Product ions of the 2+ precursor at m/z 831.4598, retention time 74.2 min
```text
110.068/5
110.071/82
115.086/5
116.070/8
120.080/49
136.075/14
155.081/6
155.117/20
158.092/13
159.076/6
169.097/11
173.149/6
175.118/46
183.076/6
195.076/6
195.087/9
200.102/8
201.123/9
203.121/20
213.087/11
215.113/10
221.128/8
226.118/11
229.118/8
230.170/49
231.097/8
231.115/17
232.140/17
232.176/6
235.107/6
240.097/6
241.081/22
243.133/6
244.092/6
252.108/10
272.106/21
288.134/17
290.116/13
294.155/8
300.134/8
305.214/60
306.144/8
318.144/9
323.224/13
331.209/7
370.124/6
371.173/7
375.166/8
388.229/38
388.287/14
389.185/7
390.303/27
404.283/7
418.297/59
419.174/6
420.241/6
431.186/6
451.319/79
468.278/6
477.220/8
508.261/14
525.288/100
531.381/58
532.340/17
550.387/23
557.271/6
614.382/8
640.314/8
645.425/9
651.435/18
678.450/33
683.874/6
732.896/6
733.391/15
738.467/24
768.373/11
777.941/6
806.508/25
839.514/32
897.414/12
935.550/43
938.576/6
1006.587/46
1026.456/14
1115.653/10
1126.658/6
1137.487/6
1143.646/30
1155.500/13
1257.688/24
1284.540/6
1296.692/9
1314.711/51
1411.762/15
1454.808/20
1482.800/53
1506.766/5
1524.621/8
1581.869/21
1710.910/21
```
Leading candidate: VMGTFSTVTSTVK[TMTpro]
Reliability: 0.99
Modifications: a TMTpro tag on K13
Elemental formula: C67[13C]7H125N15[15N]2O23S
Precursor mass error: +1.2 ppm
Explained intensity: 20%
Bond coverage: 10 of 12
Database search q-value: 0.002
Source protein: Signal recognition particle receptor subunit alpha (Srpra, Q9DBG7)
Species: Mus musculus
Measured neutral mass: 1660.905 Da
Stretches of unproven order: V1-M2, S6-T7
What each peak is: 451.32 y1, 305.21 whole tag, 120.08 immonium F, 839.51 y5, 738.47 y4, 550.39 y2, 203.12 a2, 651.44 y3, 231.12 b2, 288.13 b3, 371.17 b4-H2O, 389.19 b4, 1126.66 y8, 938.58 y6

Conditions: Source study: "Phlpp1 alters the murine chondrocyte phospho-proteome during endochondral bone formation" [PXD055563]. Derived from Mus musculus. The sample: material: chondrocytes; extract: total protein (unenriched); fraction: 10. The proteins underwent trypsin digestion. Acquisition instrument: Orbitrap Fusion Lumos.